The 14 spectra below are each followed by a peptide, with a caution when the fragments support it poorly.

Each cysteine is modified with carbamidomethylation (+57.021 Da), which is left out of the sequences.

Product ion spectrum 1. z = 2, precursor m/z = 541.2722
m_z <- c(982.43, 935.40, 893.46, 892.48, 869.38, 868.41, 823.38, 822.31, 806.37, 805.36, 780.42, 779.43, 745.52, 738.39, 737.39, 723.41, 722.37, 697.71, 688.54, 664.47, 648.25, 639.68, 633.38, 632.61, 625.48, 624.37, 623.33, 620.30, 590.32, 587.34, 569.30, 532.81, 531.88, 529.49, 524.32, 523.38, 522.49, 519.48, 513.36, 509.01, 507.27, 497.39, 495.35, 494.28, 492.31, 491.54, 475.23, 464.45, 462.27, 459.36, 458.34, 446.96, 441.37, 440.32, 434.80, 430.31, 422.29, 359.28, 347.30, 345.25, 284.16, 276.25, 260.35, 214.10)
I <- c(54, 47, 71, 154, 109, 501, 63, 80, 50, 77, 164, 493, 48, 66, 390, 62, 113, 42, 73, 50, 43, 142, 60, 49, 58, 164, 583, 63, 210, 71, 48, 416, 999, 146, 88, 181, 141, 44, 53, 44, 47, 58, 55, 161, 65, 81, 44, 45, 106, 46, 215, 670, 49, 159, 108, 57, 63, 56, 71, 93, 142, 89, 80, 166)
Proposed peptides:
1. VNMFQSDLK: secure, 99%
Mods: none; Calculated monoisotopic mass: 1080.5274 Da
Peak assignments: 214.10: b2, 260.35: y2, 345.25: b3, 434.80: y7^2, 462.27: y4, 475.23: b4-NH3, 531.88: precursor-H2O^2, 590.32: y5, 620.30: b5, 737.39: y6, 738.39: y6 iso1, 805.36: b7-NH3, 806.37: b7-NH3 iso1, 822.31: b7, 868.41: y7, 869.38: y7 iso1, 935.40: b8, 982.43: y8

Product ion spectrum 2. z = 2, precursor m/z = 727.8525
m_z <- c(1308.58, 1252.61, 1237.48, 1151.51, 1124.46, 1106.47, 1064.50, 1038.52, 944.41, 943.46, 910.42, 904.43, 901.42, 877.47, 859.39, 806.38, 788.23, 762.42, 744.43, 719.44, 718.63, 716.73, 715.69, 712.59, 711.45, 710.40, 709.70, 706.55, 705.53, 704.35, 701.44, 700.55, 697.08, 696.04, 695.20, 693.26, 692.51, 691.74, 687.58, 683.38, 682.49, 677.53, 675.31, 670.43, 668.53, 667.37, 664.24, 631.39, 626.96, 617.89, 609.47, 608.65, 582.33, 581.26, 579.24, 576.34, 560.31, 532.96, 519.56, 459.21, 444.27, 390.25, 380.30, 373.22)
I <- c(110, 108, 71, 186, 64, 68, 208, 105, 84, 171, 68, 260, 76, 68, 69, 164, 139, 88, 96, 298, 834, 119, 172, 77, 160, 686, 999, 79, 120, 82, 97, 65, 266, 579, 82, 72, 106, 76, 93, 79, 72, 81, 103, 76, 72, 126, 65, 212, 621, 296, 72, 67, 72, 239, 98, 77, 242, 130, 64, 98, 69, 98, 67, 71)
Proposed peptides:
1. TTTSCCLATQLAK: secure, 99%
Mods: only the fixed ones; Calculated monoisotopic mass: 1453.6905 Da; Protein's organism: Magallana gigas
Peak assignments: 373.22: b4-H2O, 459.21: y4, 532.96: y9^2, 560.31: y5, 576.34: y10^2, 617.89: y11-H2O^2, 626.96: y11^2, 631.39: y6, 677.53: y12^2, 693.26: b6-H2O, 718.63: precursor-H2O^2, 744.43: y7, 806.38: b7-H2O, 877.47: b8-H2O, 904.43: y8, 1064.50: y9, 1106.47: b10-H2O, 1124.46: b10, 1151.51: y10, 1237.48: b11, 1252.61: y11, 1308.58: b12

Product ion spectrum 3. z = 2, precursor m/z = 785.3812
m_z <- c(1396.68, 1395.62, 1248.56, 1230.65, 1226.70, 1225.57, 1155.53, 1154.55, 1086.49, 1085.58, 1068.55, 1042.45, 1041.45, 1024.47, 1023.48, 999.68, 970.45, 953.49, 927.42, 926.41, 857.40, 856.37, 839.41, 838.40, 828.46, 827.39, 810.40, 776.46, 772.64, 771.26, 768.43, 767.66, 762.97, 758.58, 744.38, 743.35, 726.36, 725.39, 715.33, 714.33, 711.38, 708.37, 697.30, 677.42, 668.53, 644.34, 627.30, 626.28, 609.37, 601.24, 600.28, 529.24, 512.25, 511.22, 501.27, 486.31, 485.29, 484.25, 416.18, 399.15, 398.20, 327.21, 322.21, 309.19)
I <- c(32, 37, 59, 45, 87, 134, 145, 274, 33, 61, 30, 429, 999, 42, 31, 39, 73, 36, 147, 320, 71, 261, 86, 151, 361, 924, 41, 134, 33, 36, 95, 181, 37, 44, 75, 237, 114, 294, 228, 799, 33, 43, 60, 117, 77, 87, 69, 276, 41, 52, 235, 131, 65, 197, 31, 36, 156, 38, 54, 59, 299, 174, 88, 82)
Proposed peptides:
1. ESQALDVLNDYFR: secure, 99%
Mods: none; Calculated monoisotopic mass: 1568.7471 Da
Peak assignments: 322.21: y2, 327.21: b3-H2O, 398.20: b4-H2O, 416.18: b4, 485.29: y3, 486.31: y3 iso1, 501.27: a5, 511.22: b5-H2O, 529.24: b5, 600.28: y4, 601.24: y4 iso1, 626.28: b6-H2O, 644.34: b6, 677.42: y11^2, 697.30: y5-NH3, 714.33: y5, 715.33: y5 iso1, 725.39: b7-H2O, 726.36: b7-H2O iso1, 743.35: b7, 744.38: b7 iso1, 776.46: precursor-H2O^2, 810.40: y6-NH3, 827.39: y6, 828.46: y6 iso1, 838.40: b8-H2O, 856.37: b8, 857.40: b8 iso1, 926.41: y7, 927.42: y7 iso1, 953.49: b9-NH3, 970.45: b9, 1023.48: y8-H2O, 1024.47: y8-NH3, 1041.45: y8, 1042.45: y8 iso1, 1068.55: b10-NH3, 1085.58: b10, 1086.49: b10 iso1, 1154.55: y9, 1155.53: y9 iso1, 1225.57: y10, 1226.70: y10 iso1, 1230.65: b11-H2O, 1248.56: b11, 1395.62: b12, 1396.68: b12 iso1

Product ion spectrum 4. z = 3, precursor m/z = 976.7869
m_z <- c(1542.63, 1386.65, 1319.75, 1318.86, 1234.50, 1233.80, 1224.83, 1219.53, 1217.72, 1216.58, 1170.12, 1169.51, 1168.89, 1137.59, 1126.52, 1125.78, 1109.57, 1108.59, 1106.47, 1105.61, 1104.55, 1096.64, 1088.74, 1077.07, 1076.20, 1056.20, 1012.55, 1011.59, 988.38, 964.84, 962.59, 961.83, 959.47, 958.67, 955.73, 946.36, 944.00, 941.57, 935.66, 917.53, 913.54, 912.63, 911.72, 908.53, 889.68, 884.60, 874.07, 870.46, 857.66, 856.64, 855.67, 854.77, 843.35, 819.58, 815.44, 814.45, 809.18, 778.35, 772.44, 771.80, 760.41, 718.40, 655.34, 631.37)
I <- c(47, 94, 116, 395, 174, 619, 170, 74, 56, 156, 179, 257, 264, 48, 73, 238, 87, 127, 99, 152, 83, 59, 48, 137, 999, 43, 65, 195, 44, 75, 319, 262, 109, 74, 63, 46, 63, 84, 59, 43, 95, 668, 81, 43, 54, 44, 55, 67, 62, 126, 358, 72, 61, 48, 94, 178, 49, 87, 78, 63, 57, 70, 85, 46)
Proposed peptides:
1. YEGIESVEVVNPCGTSVMYPELHYR: probable, 90%
Mods: only the fixed ones; Calculated monoisotopic mass: 2927.3470 Da
Peak assignments: 760.41: b7-H2O, 778.35: b7, 814.45: y6, 815.44: y6 iso1, 855.67: y14^2, 912.63: y15^2, 959.47: y7-H2O, 961.83: y16^2, 1011.59: y17^2, 1076.20: y18^2, 1105.61: b10, 1106.47: b10 iso1, 1108.59: y8, 1109.57: y8 iso1, 1125.78: y19^2, 1169.51: y20^2, 1219.53: b11, 1224.83: y21-H2O^2, 1233.80: y21^2, 1318.86: y23^2

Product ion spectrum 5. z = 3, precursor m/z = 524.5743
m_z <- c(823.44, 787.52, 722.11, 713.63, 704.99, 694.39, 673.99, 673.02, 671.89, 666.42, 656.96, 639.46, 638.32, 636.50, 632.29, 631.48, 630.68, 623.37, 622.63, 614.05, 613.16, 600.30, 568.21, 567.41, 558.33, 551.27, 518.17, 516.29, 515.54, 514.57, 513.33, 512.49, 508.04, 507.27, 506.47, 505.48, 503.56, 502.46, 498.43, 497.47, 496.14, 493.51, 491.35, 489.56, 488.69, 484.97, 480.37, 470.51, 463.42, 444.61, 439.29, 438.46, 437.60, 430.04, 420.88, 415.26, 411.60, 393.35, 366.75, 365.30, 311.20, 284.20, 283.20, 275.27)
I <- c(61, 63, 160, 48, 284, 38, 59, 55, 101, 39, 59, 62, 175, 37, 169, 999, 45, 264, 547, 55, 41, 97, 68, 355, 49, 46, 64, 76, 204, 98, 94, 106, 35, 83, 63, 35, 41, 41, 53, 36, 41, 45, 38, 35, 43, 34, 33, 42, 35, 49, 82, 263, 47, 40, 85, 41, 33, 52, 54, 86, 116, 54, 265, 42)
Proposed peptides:
1. YFQFQEEGTTGHK: secure, 99%
Mods: none; Calculated monoisotopic mass: 1570.7052 Da
Peak assignments: 283.20: a2, 311.20: b2, 365.30: y7^2, 420.88: y8-H2O^2, 515.54: b8^2, 567.41: y10^2, 600.30: y6, 622.63: y11-H2O^2, 631.48: y11^2

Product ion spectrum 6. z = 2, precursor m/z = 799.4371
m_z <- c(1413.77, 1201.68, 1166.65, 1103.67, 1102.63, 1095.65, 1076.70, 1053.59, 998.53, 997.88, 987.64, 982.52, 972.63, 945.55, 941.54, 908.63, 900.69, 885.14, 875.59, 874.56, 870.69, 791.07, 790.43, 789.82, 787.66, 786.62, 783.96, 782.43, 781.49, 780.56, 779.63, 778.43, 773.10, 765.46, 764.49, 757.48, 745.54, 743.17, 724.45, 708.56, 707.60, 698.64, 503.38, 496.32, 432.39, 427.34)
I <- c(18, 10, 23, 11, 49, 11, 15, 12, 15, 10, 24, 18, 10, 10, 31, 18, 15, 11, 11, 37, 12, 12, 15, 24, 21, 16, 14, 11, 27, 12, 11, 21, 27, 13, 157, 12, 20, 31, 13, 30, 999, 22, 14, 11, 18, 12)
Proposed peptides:
1. LAPDVDIEELAALTK: secure, 99%
Mods: none; Calculated monoisotopic mass: 1596.8611 Da
Peak assignments: 503.38: y5, 698.64: y13-H2O^2, 707.60: y13^2, 724.45: b7, 743.17: y14^2, 874.56: y8, 875.59: y8 iso1, 987.64: y9, 1095.65: b10, 1102.63: y10, 1103.67: y10 iso1, 1166.65: b11

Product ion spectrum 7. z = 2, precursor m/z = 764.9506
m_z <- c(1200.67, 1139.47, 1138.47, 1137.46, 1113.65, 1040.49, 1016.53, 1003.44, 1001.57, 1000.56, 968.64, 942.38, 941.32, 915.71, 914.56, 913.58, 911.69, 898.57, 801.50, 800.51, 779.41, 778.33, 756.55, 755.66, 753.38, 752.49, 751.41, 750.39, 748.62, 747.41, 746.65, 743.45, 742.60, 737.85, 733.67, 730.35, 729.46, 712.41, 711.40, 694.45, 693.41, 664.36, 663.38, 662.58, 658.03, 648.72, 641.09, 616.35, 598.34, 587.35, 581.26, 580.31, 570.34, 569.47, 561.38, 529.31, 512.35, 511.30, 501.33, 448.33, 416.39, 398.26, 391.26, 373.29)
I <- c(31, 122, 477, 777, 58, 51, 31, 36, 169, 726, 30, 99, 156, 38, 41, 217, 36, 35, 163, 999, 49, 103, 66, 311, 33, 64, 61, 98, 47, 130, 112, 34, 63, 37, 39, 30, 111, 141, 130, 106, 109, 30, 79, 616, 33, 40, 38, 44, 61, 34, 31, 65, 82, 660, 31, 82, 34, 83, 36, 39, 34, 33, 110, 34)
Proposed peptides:
1. ITNSLSIPAALTSIK: secure, 99%
Mods: none; Calculated monoisotopic mass: 1527.8872 Da
Peak assignments: 398.26: b4-H2O, 416.39: b4, 448.33: y4, 501.33: a5, 511.30: b5-H2O, 529.31: b5, 561.38: y5, 598.34: b6-H2O, 616.35: b6, 658.03: y13^2, 711.40: b7-H2O, 712.41: b7-NH3, 729.46: b7, 730.35: b7 iso1, 755.66: precursor-H2O^2, 800.51: y8, 801.50: y8 iso1, 913.58: y9, 914.56: y9 iso1, 968.64: b10, 1000.56: y10, 1001.57: y10 iso1, 1113.65: y11, 1200.67: y12

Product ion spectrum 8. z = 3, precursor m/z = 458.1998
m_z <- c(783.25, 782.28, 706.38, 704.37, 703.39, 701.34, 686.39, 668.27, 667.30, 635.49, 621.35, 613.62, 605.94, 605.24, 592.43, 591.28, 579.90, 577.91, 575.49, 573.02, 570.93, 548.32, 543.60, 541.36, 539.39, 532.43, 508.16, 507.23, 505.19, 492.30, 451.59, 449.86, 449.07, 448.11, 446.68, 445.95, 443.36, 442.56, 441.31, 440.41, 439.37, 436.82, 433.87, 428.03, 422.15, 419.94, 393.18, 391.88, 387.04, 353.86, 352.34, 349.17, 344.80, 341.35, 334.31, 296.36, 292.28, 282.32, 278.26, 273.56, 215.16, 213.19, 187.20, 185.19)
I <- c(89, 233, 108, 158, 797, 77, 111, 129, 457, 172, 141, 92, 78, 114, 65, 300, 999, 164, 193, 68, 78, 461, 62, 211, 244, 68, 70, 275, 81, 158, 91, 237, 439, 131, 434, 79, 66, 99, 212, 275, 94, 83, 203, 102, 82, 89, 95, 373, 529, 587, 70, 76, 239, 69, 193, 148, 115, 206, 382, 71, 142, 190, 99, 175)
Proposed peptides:
1. YKAEVDCDNMK: secure, 99%
Mods: only the fixed ones; Calculated monoisotopic mass: 1371.5799 Da; Protein's organism: Magallana gigas
Peak assignments: 278.26: y2, 296.36: b5^2, 334.31: y5^2, 344.80: b6-H2O^2, 353.86: b6^2, 391.88: y6^2, 433.87: b7^2, 492.30: b4, 507.23: y4, 508.16: y4 iso1, 539.39: b9-H2O^2, 541.36: y9^2, 548.32: b9^2, 591.28: b5, 592.43: b5 iso1, 667.30: y5, 668.27: y5 iso1, 706.38: b6, 782.28: y6, 783.25: y6 iso1

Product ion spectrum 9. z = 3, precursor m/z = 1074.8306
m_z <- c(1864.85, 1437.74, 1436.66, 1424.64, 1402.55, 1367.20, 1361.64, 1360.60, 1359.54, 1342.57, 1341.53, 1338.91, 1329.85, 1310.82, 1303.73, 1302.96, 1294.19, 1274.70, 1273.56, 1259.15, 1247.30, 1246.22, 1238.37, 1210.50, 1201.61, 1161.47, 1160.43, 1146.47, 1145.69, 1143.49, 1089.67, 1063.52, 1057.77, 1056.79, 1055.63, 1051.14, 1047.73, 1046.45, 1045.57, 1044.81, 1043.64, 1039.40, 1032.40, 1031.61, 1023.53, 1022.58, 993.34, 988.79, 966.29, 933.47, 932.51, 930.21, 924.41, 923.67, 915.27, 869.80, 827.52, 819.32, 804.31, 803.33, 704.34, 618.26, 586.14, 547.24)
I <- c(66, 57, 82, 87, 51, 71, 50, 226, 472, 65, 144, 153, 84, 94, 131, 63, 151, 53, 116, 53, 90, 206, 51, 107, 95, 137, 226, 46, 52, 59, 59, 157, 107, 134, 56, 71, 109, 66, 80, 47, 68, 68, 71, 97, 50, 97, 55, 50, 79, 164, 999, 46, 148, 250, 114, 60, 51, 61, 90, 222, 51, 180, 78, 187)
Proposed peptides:
1. ESDSNAKPTQTSLPSNEYLDLENAAGNSNR: secure, 99%
Mods: none; Calculated monoisotopic mass: 3221.4709 Da
Peak assignments: 547.24: y5, 586.14: b6-H2O, 618.26: y6, 704.34: a7, 803.33: y8, 804.31: y8 iso1, 915.27: y9-NH3, 932.51: y17^2 or y9, 988.79: y18^2, 1045.57: y10, 1046.45: y10 iso1, 1089.67: b20^2, 1143.49: y11-NH3, 1160.43: y11, 1161.47: y11 iso1, 1201.61: b22-H2O^2, 1210.50: b22^2, 1246.22: y23^2, 1273.56: y12, 1274.70: y12 iso1, 1294.19: b24-H2O^2, 1302.96: b24^2, 1329.85: b25-H2O^2, 1338.91: b25^2, 1341.53: b13-H2O, 1359.54: b13, 1360.60: b13 iso1, 1367.20: b26^2, 1402.55: y26^2, 1424.64: b27^2, 1436.66: y13, 1437.74: y13 iso1

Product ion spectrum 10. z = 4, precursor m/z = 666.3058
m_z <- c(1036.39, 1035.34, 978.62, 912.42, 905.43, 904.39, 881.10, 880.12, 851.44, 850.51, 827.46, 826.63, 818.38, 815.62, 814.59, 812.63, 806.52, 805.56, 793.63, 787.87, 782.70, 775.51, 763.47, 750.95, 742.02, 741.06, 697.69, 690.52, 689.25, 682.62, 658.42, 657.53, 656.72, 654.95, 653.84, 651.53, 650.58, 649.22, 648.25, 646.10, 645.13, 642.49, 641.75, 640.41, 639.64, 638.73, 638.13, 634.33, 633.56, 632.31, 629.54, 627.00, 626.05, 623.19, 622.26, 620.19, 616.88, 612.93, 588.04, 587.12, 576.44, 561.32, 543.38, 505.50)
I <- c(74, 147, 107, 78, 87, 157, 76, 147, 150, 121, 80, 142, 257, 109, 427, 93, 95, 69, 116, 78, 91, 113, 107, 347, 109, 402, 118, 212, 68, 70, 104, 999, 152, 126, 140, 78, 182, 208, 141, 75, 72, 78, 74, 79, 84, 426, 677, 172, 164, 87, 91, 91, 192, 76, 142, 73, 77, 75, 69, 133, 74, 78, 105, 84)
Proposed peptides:
1. IPGAYGDTEMFTEEDIKKM[+15.9949]DAER: probable, 90%
Mods: oxidation on M19; Calculated monoisotopic mass: 2661.1938 Da
Peak assignments: 561.32: y9^2, 620.19: y5-NH3, 626.05: y10^2, 642.49: b12^2, 690.52: y11^2, 741.06: y12^2, 775.51: b8 or y19^3, 814.59: y13^2, 880.12: y14^2, 904.39: b9, 905.43: b9 iso1, 1035.34: b10, 1036.39: b10 iso1

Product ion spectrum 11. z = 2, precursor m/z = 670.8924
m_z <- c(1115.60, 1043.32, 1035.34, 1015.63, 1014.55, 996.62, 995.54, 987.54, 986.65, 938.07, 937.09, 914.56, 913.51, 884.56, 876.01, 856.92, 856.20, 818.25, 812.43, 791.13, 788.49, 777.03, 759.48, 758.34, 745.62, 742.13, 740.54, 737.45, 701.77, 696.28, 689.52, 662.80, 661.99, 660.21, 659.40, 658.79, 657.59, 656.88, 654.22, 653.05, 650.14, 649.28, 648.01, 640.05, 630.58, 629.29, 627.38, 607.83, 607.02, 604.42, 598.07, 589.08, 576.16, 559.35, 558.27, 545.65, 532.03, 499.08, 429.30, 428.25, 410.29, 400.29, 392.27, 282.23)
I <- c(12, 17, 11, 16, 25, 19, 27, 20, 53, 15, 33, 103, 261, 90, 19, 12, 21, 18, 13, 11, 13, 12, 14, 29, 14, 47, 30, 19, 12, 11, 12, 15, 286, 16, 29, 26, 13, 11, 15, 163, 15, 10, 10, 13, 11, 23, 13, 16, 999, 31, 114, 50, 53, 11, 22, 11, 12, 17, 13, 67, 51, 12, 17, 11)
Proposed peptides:
1. GAPTTPLVSVAVTK: probable, 90%
Mods: none; Calculated monoisotopic mass: 1339.7711 Da
Peak assignments: 410.29: b5-H2O, 428.25: b5, 429.30: b5 iso1, 558.27: y11^2, 598.07: y12-H2O^2, 604.42: y6, 607.02: y12^2, 661.99: precursor-H2O^2, 913.51: y9, 914.56: y9 iso1, 1014.55: y10, 1015.63: y10 iso1

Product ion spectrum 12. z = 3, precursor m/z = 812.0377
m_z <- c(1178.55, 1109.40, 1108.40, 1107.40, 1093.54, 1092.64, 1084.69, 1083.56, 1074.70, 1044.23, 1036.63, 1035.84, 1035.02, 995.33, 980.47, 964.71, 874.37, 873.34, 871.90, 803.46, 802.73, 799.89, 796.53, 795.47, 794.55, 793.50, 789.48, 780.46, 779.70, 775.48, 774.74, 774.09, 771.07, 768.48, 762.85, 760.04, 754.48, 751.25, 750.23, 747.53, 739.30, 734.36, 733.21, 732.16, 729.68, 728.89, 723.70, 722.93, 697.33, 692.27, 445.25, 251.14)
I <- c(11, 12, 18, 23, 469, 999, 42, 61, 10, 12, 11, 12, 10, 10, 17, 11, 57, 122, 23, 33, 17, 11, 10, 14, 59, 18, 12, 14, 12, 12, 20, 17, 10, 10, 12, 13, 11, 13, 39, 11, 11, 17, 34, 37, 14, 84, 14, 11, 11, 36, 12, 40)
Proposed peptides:
1. LHPQTSETSSKENSTDSVERSD: probable, 90%
Mods: none; Calculated monoisotopic mass: 2433.0892 Da
Peak assignments: 251.14: b2, 692.27: y6, 728.89: y20^3, 871.90: b16^2, 1083.56: y20-H2O^2, 1092.64: y20^2, 1107.40: b20^2

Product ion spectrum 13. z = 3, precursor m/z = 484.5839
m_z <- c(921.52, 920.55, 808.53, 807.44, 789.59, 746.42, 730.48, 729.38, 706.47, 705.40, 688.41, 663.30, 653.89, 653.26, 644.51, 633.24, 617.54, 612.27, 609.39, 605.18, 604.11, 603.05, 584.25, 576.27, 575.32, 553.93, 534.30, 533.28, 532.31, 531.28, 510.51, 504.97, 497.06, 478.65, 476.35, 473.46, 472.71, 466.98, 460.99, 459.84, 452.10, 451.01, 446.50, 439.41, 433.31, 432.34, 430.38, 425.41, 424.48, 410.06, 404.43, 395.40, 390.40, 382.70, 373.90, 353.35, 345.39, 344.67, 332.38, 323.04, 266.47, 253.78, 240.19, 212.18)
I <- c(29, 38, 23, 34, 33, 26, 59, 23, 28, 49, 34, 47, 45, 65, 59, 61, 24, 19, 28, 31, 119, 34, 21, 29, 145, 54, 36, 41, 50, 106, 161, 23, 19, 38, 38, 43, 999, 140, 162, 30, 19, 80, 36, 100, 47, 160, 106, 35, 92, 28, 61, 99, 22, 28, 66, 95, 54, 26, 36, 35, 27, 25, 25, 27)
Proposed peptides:
1. EHAPVETLEEAVK: favoured, 80%
Peak assignments: 344.67: y6^2, 382.70: b7^2, 395.40: y7^2, 430.38: b8-H2O^2, 439.41: b8^2, 451.01: y8-H2O^2, 459.84: y8^2, 575.32: y5, 576.27: y5 iso1, 604.11: b11^2, 663.30: b6, 688.41: y6

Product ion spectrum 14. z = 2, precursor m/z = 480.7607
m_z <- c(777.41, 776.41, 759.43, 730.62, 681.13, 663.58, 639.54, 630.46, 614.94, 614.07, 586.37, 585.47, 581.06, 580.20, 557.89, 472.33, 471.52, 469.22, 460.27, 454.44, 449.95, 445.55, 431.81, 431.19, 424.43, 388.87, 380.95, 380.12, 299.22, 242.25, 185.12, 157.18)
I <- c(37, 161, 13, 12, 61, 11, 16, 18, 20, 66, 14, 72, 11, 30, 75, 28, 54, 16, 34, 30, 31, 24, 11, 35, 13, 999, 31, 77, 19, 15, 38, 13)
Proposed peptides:
1. IAPVFEER: probable, 90%
Mods: none; Calculated monoisotopic mass: 959.5076 Da
Peak assignments: 185.12: b2, 388.87: y6^2, 580.20: y4, 581.06: y4 iso1, 776.41: y6, 777.41: y6 iso1

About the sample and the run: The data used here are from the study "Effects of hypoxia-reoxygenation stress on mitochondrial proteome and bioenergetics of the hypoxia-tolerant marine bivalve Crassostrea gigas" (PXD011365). Sample origin: Magallana gigas. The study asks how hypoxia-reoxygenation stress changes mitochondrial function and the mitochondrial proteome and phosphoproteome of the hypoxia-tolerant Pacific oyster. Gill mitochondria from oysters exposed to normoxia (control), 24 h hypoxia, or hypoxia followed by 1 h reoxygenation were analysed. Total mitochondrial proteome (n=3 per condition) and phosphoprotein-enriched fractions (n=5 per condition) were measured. Digestion of the proteins employed trypsin. Expect fragment mass errors of up to 0.5 m/z.